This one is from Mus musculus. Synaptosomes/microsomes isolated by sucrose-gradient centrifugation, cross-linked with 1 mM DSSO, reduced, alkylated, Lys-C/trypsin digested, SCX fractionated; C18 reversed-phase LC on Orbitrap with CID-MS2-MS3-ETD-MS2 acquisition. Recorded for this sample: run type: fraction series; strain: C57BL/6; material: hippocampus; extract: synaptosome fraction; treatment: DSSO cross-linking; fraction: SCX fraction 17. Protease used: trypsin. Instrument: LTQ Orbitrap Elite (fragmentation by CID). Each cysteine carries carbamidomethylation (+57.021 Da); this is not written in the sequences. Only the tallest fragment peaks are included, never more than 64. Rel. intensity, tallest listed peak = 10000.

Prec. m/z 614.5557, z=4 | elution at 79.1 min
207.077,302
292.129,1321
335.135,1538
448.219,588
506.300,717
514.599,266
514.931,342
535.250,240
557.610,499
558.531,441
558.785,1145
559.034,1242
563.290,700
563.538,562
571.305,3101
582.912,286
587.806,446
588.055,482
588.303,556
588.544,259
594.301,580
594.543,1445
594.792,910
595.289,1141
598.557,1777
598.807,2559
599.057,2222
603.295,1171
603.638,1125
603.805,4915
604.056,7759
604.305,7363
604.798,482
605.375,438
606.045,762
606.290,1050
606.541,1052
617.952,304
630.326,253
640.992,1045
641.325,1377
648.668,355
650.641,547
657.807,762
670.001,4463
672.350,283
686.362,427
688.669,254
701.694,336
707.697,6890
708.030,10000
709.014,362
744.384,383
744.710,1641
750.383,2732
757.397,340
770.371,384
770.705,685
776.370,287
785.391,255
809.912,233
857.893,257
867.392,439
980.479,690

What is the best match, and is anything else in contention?
(+43.01)-YQLSIHEREDSPQSHVLVM(+15.99)K
Chance of being right: 0.85
Other candidates: none close

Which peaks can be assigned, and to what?
- y18^3 13C, 708.030
- y18^3, 707.697
- y17^3, 670.001
- y10^2, 571.305
- y19^3, 750.383
- p-CH4SO^4 13C, 598.807
- p-CH4SO^4 13C2, 599.057
- p-CH4SO^4, 598.557
- b2, 335.135
- y16^3 13C, 641.325
- y15^3, 603.295
- y16^3, 640.992
- b10^2, 657.807
- y4, 506.300
- b19^3 13C, 770.705
- b3, 448.219
- b16^3, 650.641
- y14^3, 557.610
- y5, 605.375
- b19^3, 770.371
- y13^3 13C, 514.931
- a6, 757.397
- b1, 207.077
- y13^3, 514.599
- b6, 785.391
- b5-H2O, 630.326
- b4, 535.250